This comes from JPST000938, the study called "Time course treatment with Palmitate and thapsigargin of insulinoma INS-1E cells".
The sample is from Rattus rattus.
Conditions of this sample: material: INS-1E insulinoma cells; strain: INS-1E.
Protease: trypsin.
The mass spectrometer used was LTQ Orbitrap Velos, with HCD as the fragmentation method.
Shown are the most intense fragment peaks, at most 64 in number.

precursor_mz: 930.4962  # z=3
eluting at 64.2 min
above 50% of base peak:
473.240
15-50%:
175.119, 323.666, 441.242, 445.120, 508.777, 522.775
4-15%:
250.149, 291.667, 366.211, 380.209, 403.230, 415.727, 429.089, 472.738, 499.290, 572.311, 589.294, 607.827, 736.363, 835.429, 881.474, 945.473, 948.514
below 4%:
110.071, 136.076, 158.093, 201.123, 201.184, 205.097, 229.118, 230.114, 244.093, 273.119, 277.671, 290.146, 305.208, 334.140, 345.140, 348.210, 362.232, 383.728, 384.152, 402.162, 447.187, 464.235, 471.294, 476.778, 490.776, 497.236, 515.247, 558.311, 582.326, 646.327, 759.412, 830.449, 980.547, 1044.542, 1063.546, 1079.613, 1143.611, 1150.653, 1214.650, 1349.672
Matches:
1. [+304.2054]-GHM[+15.9949]LADVVAIIGTQDIVFGEIDR | very strong, 99%
Formula: C116[13C]7H201N32[15N]O38S; Monoisotopic mass: 2788.4736 Da; Share of listed intensity explained: 75%; Bonds covered: 18 of 22; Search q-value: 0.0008; Protein: NADH dehydrogenase [ubiquinone] iron-sulfur protein 2, mitochondrial (Ndufs2, Q641Y2); Protein positions: 441-463; Neutral mass: 2788.467 Da; Order not fixed by the main ion series: G12-Q14, G19-E20
Identified fragments:
b6²⁺: 473.24
b7²⁺: 522.78
b3²⁺: 323.67
y1: 175.12
b4²⁺: 380.21
b5²⁺: 415.73
b2: 499.29
b8²⁺: 572.31
y6: 736.36
b6: 945.47
b6-CH4SO: 881.47
b2²⁺: 250.15
y7: 835.43
y8: 948.51
y5: 589.29
b9²⁺: 607.83
y3: 403.23
b1: 362.23
b7: 1044.54
internal QD: 244.09
a2: 471.29
internal FGE: 334.14
b3-CH4SO: 582.33
imm H: 110.07
y1-NH3: 158.09
b3: 646.33
b7-CH4SO: 980.55
y9: 1063.55
internal TQD: 345.14
y2-NH3: 273.12
internal GTQD: 402.16
internal DI: 229.12
y12: 1349.67
b6-H2O²⁺: 464.24
b9-CH4SO: 1150.65
y4-NH3: 515.25
b9: 1214.65
b5: 830.45
internal FG: 205.10
y2: 290.15
internal DI-CO: 201.12
internal M[+15.9949]LAD: 447.19
b4: 759.41
cleaved tag: 305.21
b8-CH4SO: 1079.61
internal TQ: 230.11
b8: 1143.61